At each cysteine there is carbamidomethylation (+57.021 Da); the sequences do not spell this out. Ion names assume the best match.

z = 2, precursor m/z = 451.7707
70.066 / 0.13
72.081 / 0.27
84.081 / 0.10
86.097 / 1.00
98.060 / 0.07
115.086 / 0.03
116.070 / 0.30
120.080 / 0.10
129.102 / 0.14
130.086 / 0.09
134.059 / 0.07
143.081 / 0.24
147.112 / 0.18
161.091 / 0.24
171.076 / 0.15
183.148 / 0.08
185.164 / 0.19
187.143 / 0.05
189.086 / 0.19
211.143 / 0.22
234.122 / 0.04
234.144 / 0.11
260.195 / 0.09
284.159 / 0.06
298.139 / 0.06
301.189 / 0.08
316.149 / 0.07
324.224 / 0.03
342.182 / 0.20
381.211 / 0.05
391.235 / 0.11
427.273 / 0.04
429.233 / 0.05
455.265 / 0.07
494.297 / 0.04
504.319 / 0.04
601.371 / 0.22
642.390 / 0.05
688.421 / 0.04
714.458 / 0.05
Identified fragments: [(147.112, "y1+ +K"), (260.195, "y2+ +L"), (391.235, "y3+ +M"), (504.319, "y4+ +L"), (601.371, "y5+ +P"), (301.189, "y5++"), (714.458, "y6+ +L"), (189.086, "b2+ +ST"), (129.102, "y1-H2O+"), (130.086, "y1-NH3+"), (171.076, "b2-H2O+"), (284.159, "b3-H2O+"), (381.211, "b4-H2O+"), (494.297, "b5-H2O+"), (161.091, "a2+"), (183.148, "int LP-CO"), (211.143, "int LP"), (324.224, "int LPL"), (342.182, "int PLM"), (455.265, "int LPLM"), (70.066, "imm P"), (84.081, "imm K-NH3"), (86.097, "imm L/I")]
Suggested sequence: STLPLMLK
Posterior probability: 99%
Modifications: none; Elemental formula: C41H75N9O11S; Precursor mass error: -4.2 ppm; Explained intensity: 67%; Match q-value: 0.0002; Measured neutral mass: 901.527 Da; Residues whose order the peaks leave open: S1-T2

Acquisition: Material from Nitrospira moscoviensis was analysed. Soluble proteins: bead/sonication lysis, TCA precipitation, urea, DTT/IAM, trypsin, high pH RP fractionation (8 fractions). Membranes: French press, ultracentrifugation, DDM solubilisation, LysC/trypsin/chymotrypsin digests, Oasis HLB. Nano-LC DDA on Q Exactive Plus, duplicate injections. Experimental condition: run type: fraction series; strain: M-1; genome: NZ_CP011801.1; material: cells; medium: NOB mineral salts medium with nitrite; setting: membrane bioreactor, steady state; extract: soluble protein fraction, high pH reversed-phase fractionated; fraction: high pH fraction 6. The digestion used trypsin.